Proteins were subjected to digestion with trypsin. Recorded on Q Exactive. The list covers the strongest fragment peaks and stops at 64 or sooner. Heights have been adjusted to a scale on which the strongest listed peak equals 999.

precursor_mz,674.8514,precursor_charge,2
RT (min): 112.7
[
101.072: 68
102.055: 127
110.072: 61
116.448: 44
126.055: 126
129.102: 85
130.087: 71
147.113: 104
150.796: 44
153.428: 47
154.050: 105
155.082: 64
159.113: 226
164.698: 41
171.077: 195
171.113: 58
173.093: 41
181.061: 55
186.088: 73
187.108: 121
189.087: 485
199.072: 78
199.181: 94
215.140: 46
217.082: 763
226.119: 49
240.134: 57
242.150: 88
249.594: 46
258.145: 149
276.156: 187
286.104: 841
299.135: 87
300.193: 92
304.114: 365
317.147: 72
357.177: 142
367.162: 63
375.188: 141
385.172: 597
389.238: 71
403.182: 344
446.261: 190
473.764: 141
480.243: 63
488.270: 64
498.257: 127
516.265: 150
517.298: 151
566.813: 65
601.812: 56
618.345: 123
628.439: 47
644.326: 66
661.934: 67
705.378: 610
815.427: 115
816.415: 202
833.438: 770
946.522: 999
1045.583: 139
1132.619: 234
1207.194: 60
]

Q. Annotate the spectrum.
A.
ion	m/z
y9	946.52
b3-H2O	286.10
y8	833.44
b2	217.08
y7	705.38
b4-H2O	385.17
a2	189.09
b3	304.11
b4	403.18
y11	1132.62
internal SV-CO	159.11
y8-NH3	816.42
y4	446.26
y2	276.16
y5	517.30
b5	516.27
y2-H2O	258.15
a4	375.19
y9++	473.76
y10	1045.58
immonium E	102.06
b5-H2O	498.26
y6	618.35
internal SV	187.11
y8-H2O	815.43
y1	147.11
internal SVI	300.19
internal IQ	242.15
internal QST-H2O	299.14
y1-H2O	129.10
b2-H2O	199.07
internal QST	317.15
y1-NH3	130.09
y3	389.24
immonium Q	101.07
b6	644.33
y11++	566.81
a5	488.27
internal TA-H2O	155.08
internal GI	171.11
internal TA	173.09

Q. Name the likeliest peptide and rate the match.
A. SESVIQSTAGIEK, 99%

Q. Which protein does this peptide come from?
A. Bm10847, isoform a (Bm1_45095, A0A0K0IPQ8), residues 32 to 44.

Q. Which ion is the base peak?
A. m/z: 946.522 | Ion: y9 | Description: the last 9 residues (IQSTAGIEK), charge 1+

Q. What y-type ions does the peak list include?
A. y1, y2, y3, y4, y5, y6, y7, y8, y9, y10 and y11.